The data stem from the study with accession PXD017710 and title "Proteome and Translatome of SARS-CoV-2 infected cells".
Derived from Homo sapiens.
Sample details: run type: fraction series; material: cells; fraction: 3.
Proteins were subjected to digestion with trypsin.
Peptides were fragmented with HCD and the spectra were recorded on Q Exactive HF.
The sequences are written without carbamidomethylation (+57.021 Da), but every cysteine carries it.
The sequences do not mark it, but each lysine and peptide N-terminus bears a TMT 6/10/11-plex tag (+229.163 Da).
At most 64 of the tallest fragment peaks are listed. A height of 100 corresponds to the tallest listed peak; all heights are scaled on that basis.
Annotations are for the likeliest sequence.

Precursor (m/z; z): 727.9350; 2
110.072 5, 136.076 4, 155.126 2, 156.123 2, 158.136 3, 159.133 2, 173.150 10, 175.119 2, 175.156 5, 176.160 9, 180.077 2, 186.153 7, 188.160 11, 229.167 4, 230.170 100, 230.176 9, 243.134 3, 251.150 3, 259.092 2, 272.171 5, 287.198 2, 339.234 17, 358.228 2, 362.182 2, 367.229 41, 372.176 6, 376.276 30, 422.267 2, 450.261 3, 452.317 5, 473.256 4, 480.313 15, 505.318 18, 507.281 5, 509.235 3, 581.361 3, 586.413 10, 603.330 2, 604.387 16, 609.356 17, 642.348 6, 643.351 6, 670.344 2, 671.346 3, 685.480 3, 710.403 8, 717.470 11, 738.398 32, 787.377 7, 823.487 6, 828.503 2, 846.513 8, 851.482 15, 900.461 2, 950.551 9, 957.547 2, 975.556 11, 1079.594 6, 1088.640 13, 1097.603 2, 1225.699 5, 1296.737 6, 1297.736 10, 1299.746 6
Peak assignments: 376.276 = y(1); 505.318 = y(2); 604.387 = y(3); 717.470 = y(4); 846.513 = y(5); 975.556 = y(6); 1088.640 = y(7); 367.229 = b(1); 480.313 = b(2); 609.356 = b(3); 738.398 = b(4); 851.482 = b(5); 950.551 = b(6); 1079.594 = b(7); 828.503 = y(5)-H2O; 957.547 = y(6)-H2O; 339.234 = a(1); 452.317 = a(2); 581.361 = a(3); 710.403 = a(4); 823.487 = a(5); 243.134 = int(LE); 259.092 = int(EE); 372.176 = int(LEE); 110.072 = immonium H; 230.170 = intact tag
Peptide candidates:
1) HLEEIVEK (confident)
PTMs: only the fixed ones
Elemental formula: C60[13C]8H113N13[15N]2O19
Calculated mass: 1453.8546 Da
Error: +0.6 ppm
Explained intensity: 70%
Bond coverage: 7 of 7
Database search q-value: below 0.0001
Protein match: Ribosome-binding protein 1 (RRBP1, Q9P2E9)
Protein positions: 1176-1183
Neutral mass: 1453.855 Da
Residues the ladder does not order: none